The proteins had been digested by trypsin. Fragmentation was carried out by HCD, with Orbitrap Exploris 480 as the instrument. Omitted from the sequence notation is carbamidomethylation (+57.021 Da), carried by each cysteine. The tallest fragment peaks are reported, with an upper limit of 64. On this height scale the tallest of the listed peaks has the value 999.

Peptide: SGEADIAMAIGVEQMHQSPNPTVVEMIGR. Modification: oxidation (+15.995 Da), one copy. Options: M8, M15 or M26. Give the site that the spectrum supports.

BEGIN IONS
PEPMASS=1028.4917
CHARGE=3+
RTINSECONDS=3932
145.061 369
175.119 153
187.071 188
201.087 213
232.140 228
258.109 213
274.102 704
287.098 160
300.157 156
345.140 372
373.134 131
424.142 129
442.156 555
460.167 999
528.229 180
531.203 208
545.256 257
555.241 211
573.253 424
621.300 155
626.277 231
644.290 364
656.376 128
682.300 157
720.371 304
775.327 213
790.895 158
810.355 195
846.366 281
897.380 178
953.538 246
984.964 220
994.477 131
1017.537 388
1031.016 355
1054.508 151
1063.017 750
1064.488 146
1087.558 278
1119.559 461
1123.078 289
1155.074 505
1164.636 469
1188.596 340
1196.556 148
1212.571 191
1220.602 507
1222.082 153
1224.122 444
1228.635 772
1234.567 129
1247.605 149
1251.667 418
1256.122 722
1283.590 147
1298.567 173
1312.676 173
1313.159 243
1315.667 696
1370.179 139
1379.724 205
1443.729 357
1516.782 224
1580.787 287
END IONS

Position of the modification: M26. Written out: SGEADIAMAIGVEQMHQSPNPTVVEM(ox)IGR. For y9 at 1017.537, y11 at 1228.635 and y12 at 1315.667, M26 gives a match and placement on M15 gives none. y19(2+) at 1063.017, y11 at 1228.635 and y12 at 1315.667 can be explained by M26 but not by M8.

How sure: 99%
Marked peaks: 175.119 -> y1 +R | 232.140 -> y2 +G | 621.300 -> y5 +EM(ox)I | 720.371 -> y6 +V | 1017.537 -> y9 +PTV | 1228.635 -> y11 +PN | 1315.667 -> y12 +S | 1443.729 -> y13 +Q | 1580.787 -> y14 +H | 790.895 -> y14(2+) | 984.964 -> y17(2+) +EQM | 1063.017 -> y19(2+) +GV | 1119.559 -> y20(2+) +I | 1155.074 -> y21(2+) +A | 1220.602 -> y22(2+) +M | 1256.122 -> y23(2+) +A | 1370.179 -> y25(2+) +DI | 145.061 -> b2 +SG | 274.102 -> b3 +E | 345.140 -> b4 +A | 460.167 -> b5 +D | 573.253 -> b6 +I | 644.290 -> b7 +A | 775.327 -> b8 +M | 846.366 -> b9 +A | 656.376 -> y6-CH4SO | 953.538 -> y9-CH4SO | 1164.636 -> y11-CH4SO | 1251.667 -> y12-CH4SO | 1379.724 -> y13-CH4SO | 1516.782 -> y14-CH4SO | 1031.016 -> y19-CH4SO(2+) | 1054.508 -> y19-NH3(2+) | 1087.558 -> y20-CH4SO(2+) | 1123.078 -> y21-CH4SO(2+) | 1188.596 -> y22-CH4SO(2+) | 1247.605 -> y23-NH3(2+) | 442.156 -> b5-H2O | 555.241 -> b6-H2O | 626.277 -> b7-H2O | 545.256 -> a6 | 187.071 -> int(GE) | 201.087 -> int(EA) | 258.109 -> int(EQ) | 300.157 -> int(ADI) | 373.134 -> int(GEAD)